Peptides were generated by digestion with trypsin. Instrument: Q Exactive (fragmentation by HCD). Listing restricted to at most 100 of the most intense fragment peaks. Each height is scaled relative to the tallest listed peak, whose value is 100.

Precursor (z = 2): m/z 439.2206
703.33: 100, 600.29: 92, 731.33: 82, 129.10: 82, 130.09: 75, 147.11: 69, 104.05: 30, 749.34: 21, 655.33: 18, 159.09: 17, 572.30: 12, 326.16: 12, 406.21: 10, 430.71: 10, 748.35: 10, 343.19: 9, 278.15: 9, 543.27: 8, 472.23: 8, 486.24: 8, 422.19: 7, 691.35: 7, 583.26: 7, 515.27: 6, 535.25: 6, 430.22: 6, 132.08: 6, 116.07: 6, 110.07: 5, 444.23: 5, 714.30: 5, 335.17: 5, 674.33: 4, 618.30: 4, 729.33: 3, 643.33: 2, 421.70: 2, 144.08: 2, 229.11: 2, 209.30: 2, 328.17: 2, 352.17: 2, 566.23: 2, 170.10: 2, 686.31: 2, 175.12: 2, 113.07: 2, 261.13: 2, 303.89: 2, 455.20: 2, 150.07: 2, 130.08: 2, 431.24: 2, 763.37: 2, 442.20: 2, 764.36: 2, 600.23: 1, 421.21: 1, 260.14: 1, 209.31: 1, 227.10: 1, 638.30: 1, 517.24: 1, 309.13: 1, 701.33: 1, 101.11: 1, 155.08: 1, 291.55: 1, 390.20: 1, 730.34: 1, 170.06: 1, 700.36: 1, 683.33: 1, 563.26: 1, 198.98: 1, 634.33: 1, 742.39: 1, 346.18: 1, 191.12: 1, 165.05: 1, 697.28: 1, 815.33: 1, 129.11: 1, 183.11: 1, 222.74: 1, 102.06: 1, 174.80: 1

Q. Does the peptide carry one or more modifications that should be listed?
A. No, there is none to report.

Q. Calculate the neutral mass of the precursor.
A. 876.427 Da; that is (m/z − 1.00728) times 2.

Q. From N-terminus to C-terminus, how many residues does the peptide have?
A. A total of 7 residues.

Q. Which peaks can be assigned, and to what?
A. 147.11 -> y1 | 278.15 -> y2 | 335.17 -> y3 | 406.21 -> y4 | 535.25 -> y5 | 691.35 -> y6 | 346.18 -> y6^2 | 343.19 -> b2 | 472.23 -> b3 | 543.27 -> b4 | 600.29 -> b5 | 731.33 -> b6 | 129.10 -> y1-H2O | 130.09 -> y1-NH3 | 260.14 -> y2-H2O | 261.13 -> y2-NH3 | 517.24 -> y5-H2O | 674.33 -> y6-NH3 | 326.16 -> b2-NH3 | 455.20 -> b3-NH3 | 583.26 -> b5-NH3 | 714.30 -> b6-NH3 | 444.23 -> a3 | 515.27 -> a4 | 572.30 -> a5 | 703.33 -> a6 | 430.22 -> parent-H2O^2 | 430.71 -> parent-NH3^2 | 101.11 -> immonium K | 102.06 -> immonium E | 104.05 -> immonium M | 159.09 -> immonium W

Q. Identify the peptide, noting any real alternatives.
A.
  WREAGMK (99%)